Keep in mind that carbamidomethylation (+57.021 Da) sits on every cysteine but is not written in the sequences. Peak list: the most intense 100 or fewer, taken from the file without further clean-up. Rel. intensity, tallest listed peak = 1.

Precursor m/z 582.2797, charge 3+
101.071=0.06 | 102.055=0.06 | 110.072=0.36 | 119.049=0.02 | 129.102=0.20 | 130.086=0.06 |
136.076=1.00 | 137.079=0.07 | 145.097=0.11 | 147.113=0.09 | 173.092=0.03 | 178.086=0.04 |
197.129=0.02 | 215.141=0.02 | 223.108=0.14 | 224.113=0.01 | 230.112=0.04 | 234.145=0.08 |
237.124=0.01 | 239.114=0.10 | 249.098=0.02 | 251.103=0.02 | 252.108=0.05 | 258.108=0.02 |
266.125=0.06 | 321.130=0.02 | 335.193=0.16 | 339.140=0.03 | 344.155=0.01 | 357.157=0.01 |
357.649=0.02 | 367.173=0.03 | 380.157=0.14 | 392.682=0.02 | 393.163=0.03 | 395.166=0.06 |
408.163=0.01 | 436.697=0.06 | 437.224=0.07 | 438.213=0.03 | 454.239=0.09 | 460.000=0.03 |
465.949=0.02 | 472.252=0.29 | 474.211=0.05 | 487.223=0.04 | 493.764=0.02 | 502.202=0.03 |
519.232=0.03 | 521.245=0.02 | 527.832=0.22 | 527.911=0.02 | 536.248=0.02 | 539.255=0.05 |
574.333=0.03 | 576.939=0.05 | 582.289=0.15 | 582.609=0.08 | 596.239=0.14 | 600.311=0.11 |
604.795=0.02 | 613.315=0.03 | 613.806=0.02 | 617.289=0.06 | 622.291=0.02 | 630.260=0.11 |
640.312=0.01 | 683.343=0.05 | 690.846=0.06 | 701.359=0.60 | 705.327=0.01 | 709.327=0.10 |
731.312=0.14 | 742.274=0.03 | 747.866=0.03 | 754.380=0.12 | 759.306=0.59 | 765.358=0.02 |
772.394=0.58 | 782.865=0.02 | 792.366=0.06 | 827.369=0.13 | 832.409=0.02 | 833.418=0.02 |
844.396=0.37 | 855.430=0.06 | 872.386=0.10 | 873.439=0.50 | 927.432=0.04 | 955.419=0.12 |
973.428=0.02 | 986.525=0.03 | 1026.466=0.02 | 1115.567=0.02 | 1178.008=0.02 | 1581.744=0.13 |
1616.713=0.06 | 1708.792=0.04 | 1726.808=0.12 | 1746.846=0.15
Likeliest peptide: YSNHQELTATQHTSK (99%)
Precursor mass error: -0.2 ppm | Matched intensity: 79% | Backbone bonds with an ion: 14 of 14 | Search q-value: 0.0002 | Precursor neutral mass: 1743.817 Da
Peaks accounted for: 147.113 -> y1; 234.145 -> y2; 335.193 -> y3; 472.252 -> y4; 600.311 -> y5; 701.359 -> y6; 772.394 -> y7; 873.439 -> y8; 437.224 -> y8++; 986.525 -> y9; 493.764 -> y9++; 1115.567 -> y10; 690.846 -> y12++; 747.866 -> y13++; 1581.744 -> y14; 251.103 -> b2; 502.202 -> b4; 630.260 -> b5; 759.306 -> b6; 380.157 -> b6++; 872.386 -> b7; 436.697 -> b7++; 973.428 -> b8; 487.223 -> b8++; 129.102 -> y1-H2O; 130.086 -> y1-NH3; 454.239 -> y4-H2O; 683.343 -> y6-H2O; 754.380 -> y7-H2O; 855.430 -> y8-H2O; 613.315 -> y11-H2O++; 613.806 -> y11-NH3++; 782.865 -> y14-NH3++; 742.274 -> b6-NH3; 955.419 -> b8-H2O; 1026.466 -> b9-H2O; 223.108 -> a2; 474.211 -> a4; 731.312 -> a6; 844.396 -> a7; 145.097 -> internal-TA-CO; 173.092 -> internal-TA; 197.129 -> internal-LT-H2O; 215.141 -> internal-LT; 224.113 -> internal-NH-CO; 230.112 -> internal-TQ; 239.114 -> internal-HT; 252.108 -> internal-NH; 258.108 -> internal-QE; 266.125 -> internal-HQ; 321.130 -> internal-SNH-H2O; 339.140 -> internal-SNH; 367.173 -> internal-TQH; 395.166 -> internal-HQE; 101.071 -> imm Q; 102.055 -> imm E; 110.072 -> imm H; 136.076 -> imm Y; 137.079 -> imm Y isotope

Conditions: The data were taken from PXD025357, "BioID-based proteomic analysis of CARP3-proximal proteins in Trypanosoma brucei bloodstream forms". Species of origin: Trypanosoma brucei. Sample conditions: material: cells; time: bloodstream form. Cleaved with trypsin. The data come from Q Exactive. These are deconvoluted peaks, so an ion of higher charge, the precursor included, can appear at its 1+ m/z.